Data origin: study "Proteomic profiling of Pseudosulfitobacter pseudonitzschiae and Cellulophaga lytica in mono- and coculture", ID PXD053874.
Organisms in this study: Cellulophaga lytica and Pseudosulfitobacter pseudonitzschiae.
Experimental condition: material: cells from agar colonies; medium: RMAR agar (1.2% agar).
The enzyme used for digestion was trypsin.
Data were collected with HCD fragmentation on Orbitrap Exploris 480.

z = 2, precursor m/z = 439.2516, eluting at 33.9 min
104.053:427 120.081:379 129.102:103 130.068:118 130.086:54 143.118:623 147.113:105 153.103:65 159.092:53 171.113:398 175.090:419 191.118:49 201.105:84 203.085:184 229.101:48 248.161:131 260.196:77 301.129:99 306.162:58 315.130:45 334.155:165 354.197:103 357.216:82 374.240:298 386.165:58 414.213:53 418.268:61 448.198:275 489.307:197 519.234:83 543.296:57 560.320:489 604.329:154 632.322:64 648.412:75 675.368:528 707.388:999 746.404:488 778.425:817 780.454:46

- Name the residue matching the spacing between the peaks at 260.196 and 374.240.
  Peak-to-peak difference 114.044; matches asparagine (N), residue mass 114.043.

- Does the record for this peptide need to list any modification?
  Negative.

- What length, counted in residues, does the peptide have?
  7 residues long.

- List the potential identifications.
  1. VAFWNLK (99%)

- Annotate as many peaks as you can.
  - imm F, 120.081
- y1-H2O, 129.102
- y1-NH3, 130.086
- a2, 143.118
- y1, 147.113
- b2-H2O, 153.103
- imm W, 159.092
- b2, 171.113
- y2, 260.196
- int WN, 301.129
- int FW-CO, 306.162
- int FW, 334.155
- y5++, 354.197
- y3-NH3, 357.216
- y3, 374.240
- int WNL, 414.213
- int FWN, 448.198
- int AFWN, 519.234
- y4-NH3, 543.296
- y4, 560.320
- y5, 707.388
- y6, 778.425

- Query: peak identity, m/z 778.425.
  The peak at m/z 778.425 belongs to y6, i.e. the last 6 residues (AFWNLK), charge 1+.

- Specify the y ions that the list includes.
  y1, y2, y3, y4, y5 and y6.

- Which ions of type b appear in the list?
  b2.